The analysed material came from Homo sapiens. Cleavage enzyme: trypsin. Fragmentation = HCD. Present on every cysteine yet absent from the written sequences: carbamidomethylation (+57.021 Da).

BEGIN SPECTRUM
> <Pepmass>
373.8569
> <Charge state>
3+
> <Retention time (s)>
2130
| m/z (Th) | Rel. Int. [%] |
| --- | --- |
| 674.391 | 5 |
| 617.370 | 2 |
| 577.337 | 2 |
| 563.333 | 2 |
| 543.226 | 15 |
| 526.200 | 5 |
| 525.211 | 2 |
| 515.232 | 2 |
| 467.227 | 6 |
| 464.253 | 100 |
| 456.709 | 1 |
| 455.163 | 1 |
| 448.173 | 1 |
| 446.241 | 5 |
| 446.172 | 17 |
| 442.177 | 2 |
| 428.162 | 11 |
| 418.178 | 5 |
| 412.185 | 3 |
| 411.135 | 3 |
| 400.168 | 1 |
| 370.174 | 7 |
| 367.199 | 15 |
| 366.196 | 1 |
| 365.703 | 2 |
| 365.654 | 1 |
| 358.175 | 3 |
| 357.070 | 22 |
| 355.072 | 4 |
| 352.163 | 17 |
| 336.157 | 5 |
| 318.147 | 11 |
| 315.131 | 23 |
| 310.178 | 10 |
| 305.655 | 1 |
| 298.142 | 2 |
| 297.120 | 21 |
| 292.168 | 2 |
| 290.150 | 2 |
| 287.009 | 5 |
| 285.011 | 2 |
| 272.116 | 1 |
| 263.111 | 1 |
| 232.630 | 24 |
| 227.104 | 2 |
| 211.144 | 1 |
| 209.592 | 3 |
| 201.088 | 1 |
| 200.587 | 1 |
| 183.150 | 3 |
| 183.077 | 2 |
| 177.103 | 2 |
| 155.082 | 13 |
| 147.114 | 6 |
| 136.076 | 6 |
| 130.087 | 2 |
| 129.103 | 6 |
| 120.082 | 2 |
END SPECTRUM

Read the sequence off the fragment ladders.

The precursor, m/z 373.8569 with charge state 3+, has neutral mass 1118.549 Da.

Beginning at water plus a proton (19.018), read the y ions from the C-terminus:
y1 147.114: +128.096 = K
y2 310.178: +163.064 = Y
y3 367.199: +57.021 = G
y4 464.253: +97.054 = P
y5 577.337: +113.084 = L/I
y6 674.391: +97.054 = P
MH+ - last y ion: 445.17 = a gap of unknown composition

The b series goes from the N-terminus, and its starting value is a proton (1.007):
b2 201.088: +200.081 = tentatively A + E, order unknown
b3 315.131: +114.043 = N
b4 446.172: +131.041 = M
b5 543.226: +97.054 = P

Together the steps give {200.081}NMPLPGYK, with each open stretch written as its mass. Each L may be isoleucine.

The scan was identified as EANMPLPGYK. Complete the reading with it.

EA weighs 200.080, for the gap of 200.081.
Whole peptide: calculated 1118.543 Da, measured 1118.549.

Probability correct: 0.99
Fragment ions: y1 at 147.114, y2 at 310.178, y3 at 367.199, y4 at 464.253, y4++ at 232.630, y5 at 577.337, y6 at 674.391, b2 at 201.088, b3 at 315.131, b4 at 446.172, b5 at 543.226, y1-H2O at 129.103, y1-NH3 at 130.087, y2-H2O at 292.168, y4-H2O at 446.241, b2-H2O at 183.077, b3-H2O at 297.120, b4-H2O at 428.162, b5-H2O at 525.211, b5-NH3 at 526.200, a4 at 418.178, a5 at 515.232, int. PG at 155.082, int. PL-CO at 183.150, int. PL at 211.144, int. PGY at 318.147, immonium Y at 136.076